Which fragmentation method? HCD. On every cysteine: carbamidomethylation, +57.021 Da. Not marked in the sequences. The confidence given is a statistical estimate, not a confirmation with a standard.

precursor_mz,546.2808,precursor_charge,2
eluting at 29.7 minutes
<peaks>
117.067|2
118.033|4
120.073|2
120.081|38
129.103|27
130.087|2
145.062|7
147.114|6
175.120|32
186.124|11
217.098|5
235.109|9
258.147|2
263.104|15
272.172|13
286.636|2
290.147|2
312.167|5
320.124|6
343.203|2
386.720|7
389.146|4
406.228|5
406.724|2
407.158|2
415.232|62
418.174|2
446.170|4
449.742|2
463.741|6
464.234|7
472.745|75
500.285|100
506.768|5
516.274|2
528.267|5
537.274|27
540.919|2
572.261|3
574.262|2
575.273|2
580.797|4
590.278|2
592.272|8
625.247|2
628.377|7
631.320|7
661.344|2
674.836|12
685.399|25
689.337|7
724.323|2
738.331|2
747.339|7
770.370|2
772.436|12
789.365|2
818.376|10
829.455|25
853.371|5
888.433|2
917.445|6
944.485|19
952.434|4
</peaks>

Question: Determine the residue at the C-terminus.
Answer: Arginine, i.e. R.

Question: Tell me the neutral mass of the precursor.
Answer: It comes to 1090.547 Da, via (m/z − 1.00728) × 2.

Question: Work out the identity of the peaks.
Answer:
m/z 175.120: y1
m/z 290.147: y2
m/z 500.285: y4
m/z 628.377: y5
m/z 685.399: y6
m/z 343.203: y6++
m/z 772.436: y7
m/z 386.720: y7++
m/z 829.455: y8
m/z 415.232: y8++
m/z 944.485: y9
m/z 472.745: y9++
m/z 263.104: b2
m/z 320.124: b3
m/z 407.158: b4
m/z 592.272: b6
m/z 689.337: b7
m/z 917.445: b9
m/z 406.228: y8-H2O++
m/z 406.724: y8-NH3++
m/z 463.741: y9-H2O++
m/z 464.234: y9-NH3++
m/z 389.146: b4-H2O
m/z 446.170: b5-H2O
m/z 574.262: b6-H2O
m/z 235.109: a2
m/z 537.274: prec-H2O++
m/z 117.067: int(GS-CO)
m/z 145.062: int(GS)
m/z 186.124: int(GK)
m/z 120.081: imm(F)

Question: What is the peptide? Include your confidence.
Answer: FN[Deamidated]GSGKPIDR, probability 0.99

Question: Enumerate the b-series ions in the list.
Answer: b2, b3, b4, b6, b7 and b9.

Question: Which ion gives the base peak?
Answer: Ion: y4. m/z: 500.285. Corresponds to the last 4 residues (PIDR), charge 1+.